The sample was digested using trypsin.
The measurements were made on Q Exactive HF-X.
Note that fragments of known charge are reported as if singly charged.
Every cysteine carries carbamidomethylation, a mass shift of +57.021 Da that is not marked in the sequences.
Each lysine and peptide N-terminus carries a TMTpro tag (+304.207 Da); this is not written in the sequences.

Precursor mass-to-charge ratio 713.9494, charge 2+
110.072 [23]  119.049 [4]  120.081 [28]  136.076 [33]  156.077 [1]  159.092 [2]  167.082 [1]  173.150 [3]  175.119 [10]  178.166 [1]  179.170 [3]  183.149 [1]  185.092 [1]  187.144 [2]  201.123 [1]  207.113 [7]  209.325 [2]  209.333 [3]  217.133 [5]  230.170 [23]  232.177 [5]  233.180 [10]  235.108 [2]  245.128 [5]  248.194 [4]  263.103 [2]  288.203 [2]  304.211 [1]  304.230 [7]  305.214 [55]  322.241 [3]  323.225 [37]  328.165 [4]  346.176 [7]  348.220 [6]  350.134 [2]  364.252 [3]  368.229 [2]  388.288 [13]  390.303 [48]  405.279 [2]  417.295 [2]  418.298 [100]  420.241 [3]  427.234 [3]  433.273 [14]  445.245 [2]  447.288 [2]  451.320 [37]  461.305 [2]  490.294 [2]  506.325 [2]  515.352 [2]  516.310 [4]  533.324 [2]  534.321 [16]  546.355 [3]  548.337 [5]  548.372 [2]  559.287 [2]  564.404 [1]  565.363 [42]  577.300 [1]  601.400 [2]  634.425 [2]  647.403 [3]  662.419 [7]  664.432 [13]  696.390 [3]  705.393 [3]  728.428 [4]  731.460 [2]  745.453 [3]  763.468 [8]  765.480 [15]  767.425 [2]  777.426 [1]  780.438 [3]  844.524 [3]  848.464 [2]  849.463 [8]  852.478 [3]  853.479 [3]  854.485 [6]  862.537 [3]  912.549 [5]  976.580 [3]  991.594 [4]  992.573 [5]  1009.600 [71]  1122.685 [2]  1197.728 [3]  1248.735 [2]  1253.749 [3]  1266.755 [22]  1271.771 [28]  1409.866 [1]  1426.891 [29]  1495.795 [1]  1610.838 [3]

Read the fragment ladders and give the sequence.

In neutral form, the 2+ precursor at m/z 713.9494 has a mass of 1425.884 Da.

y series, reading in from the C-terminus, initial value water plus a proton (19.018):
y1 451.320: +432.302 = K(+304.21)
y2 565.363: +114.043 = N
y3 664.432: +99.069 = V
y4 765.480: +101.048 = T
y5 912.549: +147.069 = F
y6 1009.600: +97.051 = P
Whole peptide (MH+) minus the last y ion: 417.29 = L/I with the terminal +304.21

b series, read from the N-terminus, beginning at a proton (1.007):
b1 418.298: +417.291 = L/I with the terminal +304.21
b2 515.352: +97.054 = P
b3 662.419: +147.067 = F
b4 763.468: +101.049 = T
b5 862.537: +99.069 = V
b6 976.580: +114.043 = N
Taking water and the last b ion from MH+ leaves 432.30 = K(+304.21)

Matched peptide: LPFTVNK. Calculated mass: 1425.884 Da. The steps do not tell L from I, so the letters chosen there are not shown by the ladders.

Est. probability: 99%
Fragment ions:
imm F	120.08
int(TV)	201.12
int(PF-CO)	217.13
int(PF)	245.13
whole tag	305.21
int(PFT-H2O)	328.17
int(PFT)	346.18
a1	390.30
b1	418.30
int(PFTV)	445.25
y1	451.32
b2	515.35
y2-NH3	548.34
int(PFTVN)	559.29
y2	565.36
a3	634.43
y3-NH3	647.40
b3	662.42
y3	664.43
b4-H2O	745.45
b4	763.47
y4	765.48
b5-H2O	844.52
b5	862.54
y5	912.55
b6	976.58
y6-H2O	991.59
y6-NH3	992.57
y6	1009.60
prec	1426.89